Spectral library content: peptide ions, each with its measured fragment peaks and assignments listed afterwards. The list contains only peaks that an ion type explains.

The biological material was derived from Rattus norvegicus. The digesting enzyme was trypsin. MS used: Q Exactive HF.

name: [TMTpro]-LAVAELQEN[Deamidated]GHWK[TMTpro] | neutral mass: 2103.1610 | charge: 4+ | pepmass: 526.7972
#M/Z | abundance | ion
110.07 | 0.18 | immonium H
159.09 | 0.04 | immonium W
173.09 | 0.06 | internal AE-CO
195.09 | 0.07 | internal GH
201.09 | 0.13 | internal AE
242.15 | 0.06 | internal LQ
305.21 | 0.09 | intact tag
310.11 | 0.06 | internal N[Deamidated]GH
390.30 | 0.08 | a1
418.30 | 0.36 | b1
451.32 | 0.50 | y1
489.34 | 1.00 | b2
560.41 | 0.07 | a3
588.40 | 0.76 | b3
637.40 | 0.59 | y2
659.44 | 0.47 | b4
760.49 | 0.05 | a5
774.46 | 0.21 | y3
788.48 | 0.49 | b5
831.48 | 0.22 | y4
946.51 | 0.33 | y5
1057.54 | 0.25 | y6-H2O
1075.55 | 0.18 | y6
1186.58 | 0.37 | y7-NH3
1203.61 | 0.08 | y7
1316.69 | 0.15 | y8
1427.72 | 0.07 | y9-H2O
1445.74 | 0.05 | y9
1516.77 | 0.06 | y10
Certainty: 99%

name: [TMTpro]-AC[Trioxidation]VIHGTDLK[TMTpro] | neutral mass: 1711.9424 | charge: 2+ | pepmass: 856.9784
#M/Z | abundance | ion
110.07 | 0.08 | immonium H
305.21 | 0.09 | intact tag
348.26 | 0.06 | a1
376.25 | 0.41 | b1
451.32 | 0.28 | y1
527.25 | 0.67 | b2
564.40 | 0.30 | y2
598.32 | 0.24 | a3
626.31 | 0.42 | b3
739.40 | 0.09 | b4
780.48 | 0.14 | y4
819.49 | 0.06 | y5-H2O
837.50 | 0.82 | y5
847.97 | 0.05 | p-H2O²⁺
876.46 | 0.07 | b5
933.47 | 0.08 | b6
956.55 | 0.10 | y6-H2O
974.56 | 1.00 | y6
1069.63 | 0.08 | y7-H2O
1087.64 | 0.87 | y7
1149.55 | 0.06 | b8
1186.71 | 0.21 | y8
1337.71 | 0.04 | y9
1712.95 | 0.28 | p
Certainty: 90%